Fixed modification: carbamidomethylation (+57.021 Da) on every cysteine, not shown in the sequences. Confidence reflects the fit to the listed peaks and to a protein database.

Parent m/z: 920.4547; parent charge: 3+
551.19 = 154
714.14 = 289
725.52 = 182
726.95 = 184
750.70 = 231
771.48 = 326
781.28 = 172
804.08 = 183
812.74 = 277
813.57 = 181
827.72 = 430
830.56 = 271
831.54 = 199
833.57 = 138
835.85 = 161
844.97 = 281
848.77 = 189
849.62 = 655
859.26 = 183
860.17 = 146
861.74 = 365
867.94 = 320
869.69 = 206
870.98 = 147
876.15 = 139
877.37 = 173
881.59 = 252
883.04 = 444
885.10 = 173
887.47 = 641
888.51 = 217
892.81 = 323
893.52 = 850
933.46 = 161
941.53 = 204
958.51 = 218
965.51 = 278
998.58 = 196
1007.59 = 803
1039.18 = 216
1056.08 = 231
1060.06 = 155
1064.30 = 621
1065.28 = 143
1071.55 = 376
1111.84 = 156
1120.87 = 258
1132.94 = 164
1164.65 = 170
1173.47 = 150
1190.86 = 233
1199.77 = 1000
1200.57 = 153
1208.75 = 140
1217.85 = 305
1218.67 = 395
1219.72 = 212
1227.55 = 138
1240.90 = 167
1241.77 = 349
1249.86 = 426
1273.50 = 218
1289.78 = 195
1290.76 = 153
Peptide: LTM[+15.9949]GTLLNSDRDHAFLQFHNSTPK
P(correct): 0.99
Mods: oxidation on M3; Calculated monoisotopic mass: 2758.3497 Da; Share of listed intensity explained: 44%; Cleavages seen: 14 of 23; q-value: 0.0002; From protein: Voltage-dependent calcium channel gamma-3 subunit (Cacng3, Q9JJV5); Position in protein: 274-297; Neutral mass: 2758.342 Da
Peak annotations: y7 (830.56), y8 (958.51), y9 (1071.55), y11 (1289.78), y12(2+) (714.14), y14(2+) (849.62), y17(2+) (1007.59), y18(2+) (1064.30), y19(2+) (1120.87), y21(2+) (1199.77), y22(2+) (1273.50), y23(3+) (883.04), b15(2+) (844.97), b17(2+) (965.51), b18(2+) (1039.18), b20(2+) (1164.65), b22-H2O(2+) (1249.86), y13(2+) or b14(2+) (771.48), y8-NH3 or y16-H2O(2+) (941.53), y10 or b11 (1218.67), y11 M+1 (1290.76)

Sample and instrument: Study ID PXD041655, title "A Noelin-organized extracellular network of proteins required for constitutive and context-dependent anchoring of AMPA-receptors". Species in the dataset: Mus musculus and Rattus norvegicus. Sample conditions: method: Orbitrap Elite, nanoLC-MS/MS, CID top-10, positive; genotype: wild type; treatment: affinity purification with anti-GluA1-4 antibody mix. The proteins were cleaved with trypsin. Fragmented by CID. Fragments were measured at unit resolution, so match them within 0.5 m/z.